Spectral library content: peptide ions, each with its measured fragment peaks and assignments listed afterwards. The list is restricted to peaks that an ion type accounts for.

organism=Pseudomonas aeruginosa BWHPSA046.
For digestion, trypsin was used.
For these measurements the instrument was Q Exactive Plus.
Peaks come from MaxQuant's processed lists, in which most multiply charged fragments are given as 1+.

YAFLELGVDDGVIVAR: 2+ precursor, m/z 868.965
1000.541 100 y10
1113.625 60 y11
1242.665 43 y12
844.452 34 y8
382.176 28 b3
614.398 26 y6
235.108 22 b2
120.081 22 imm. F
729.426 17 y7
1355.755 17 y13
943.520 17 y9
136.075 10 imm. Y
390.202 9 int(FLE)
233.165 8 int(FL-CO)
1224.660 8 y12-H2O
175.119 8 y1
207.112 8 a2
624.302 8 b5
261.160 7 int(FL)
243.133 6 int(LE)
461.239 6 int(AFLE)
246.156 5 y2
467.266 5 a4
345.224 5 y3
458.311 5 y4
1502.824 4 y14
495.262 3 b4
737.388 3 b6
596.310 3 a5
332.197 3 int(AFL)
215.139 3 int(LE-CO)
503.284 3 int(FLEL)
219.113 3 int(AF)
794.412 2 b7
356.218 2 int(LEL)
983.513 2 y10-NH3
827.430 1 y8-NH3
606.292 1 b5-H2O
Confidence: confident, 99%

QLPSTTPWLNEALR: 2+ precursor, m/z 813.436
1384.721 100 y12
998.543 47 y8
1099.588 8 y9
1287.680 6 y11
242.150 5 b2
224.140 5 b2-H2O
1200.636 4 y10
387.187 3 int(PSTT)
286.142 2 int(PST)
268.129 2 int(PST-H2O)
399.224 2 int(LPST)
684.357 2 y12-NH3++
550.294 2 y9++
901.487 1 y7
Confidence: confident, 99%